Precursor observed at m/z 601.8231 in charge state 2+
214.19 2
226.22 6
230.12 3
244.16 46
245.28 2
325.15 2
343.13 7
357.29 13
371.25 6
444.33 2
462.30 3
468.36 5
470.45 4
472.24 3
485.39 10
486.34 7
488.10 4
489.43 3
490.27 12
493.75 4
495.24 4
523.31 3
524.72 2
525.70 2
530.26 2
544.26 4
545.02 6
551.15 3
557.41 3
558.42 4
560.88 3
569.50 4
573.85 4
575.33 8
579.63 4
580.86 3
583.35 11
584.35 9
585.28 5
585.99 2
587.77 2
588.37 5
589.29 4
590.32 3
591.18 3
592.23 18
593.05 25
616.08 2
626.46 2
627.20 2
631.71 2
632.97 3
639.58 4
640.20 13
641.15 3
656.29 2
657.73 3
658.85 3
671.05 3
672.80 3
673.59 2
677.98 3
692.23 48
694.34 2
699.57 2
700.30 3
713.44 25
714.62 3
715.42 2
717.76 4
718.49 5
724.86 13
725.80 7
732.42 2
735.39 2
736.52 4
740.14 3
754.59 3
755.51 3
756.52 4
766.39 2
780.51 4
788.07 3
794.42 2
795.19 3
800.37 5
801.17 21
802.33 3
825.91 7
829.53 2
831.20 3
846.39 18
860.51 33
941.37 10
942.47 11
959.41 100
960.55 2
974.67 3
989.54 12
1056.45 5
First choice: GGVEFIDQIPK
Assignment confidence: 0.99
Molecular formula: C55H87N13O17
Monoisotopic mass: 1201.6343 Da
Precursor mass error: -2.2 ppm
Matched intensity: 48%
Observed mass: 1201.632 Da
Stretches of unproven order: G1-V3, I6-D7, P10-K11
Fragment ions: 214.19 -> b(3)+, 244.16 -> y(2)+, 325.15 -> b(4)-H2O+, 343.13 -> b(4)+, 357.29 -> y(3)+, 472.24 -> b(5)-H2O+, 485.39 -> y(4)+, 490.27 -> b(5)+, 583.35 -> y(5)-NH3+, 593.05 -> prec-H2O++, 700.30 -> b(7)-H2O+, 713.44 -> y(6)+, 714.62 -> y(6)+ isotope, 829.53 -> b(8)-NH3+, 846.39 -> b(8)+, 860.51 -> y(7)+, 941.37 -> b(9)-H2O+, 942.47 -> b(9)-NH3+, 959.41 -> b(9)+, 960.55 -> b(9)+ isotope, 989.54 -> y(8)+

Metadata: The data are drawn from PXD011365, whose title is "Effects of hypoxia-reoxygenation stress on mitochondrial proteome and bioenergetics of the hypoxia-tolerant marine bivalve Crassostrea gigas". The sample originates from Magallana gigas. Sample conditions: material: gill mitochondria. The digest was prepared with trypsin. Peptides were fragmented with CID. Fragment tolerance: 0.5 m/z.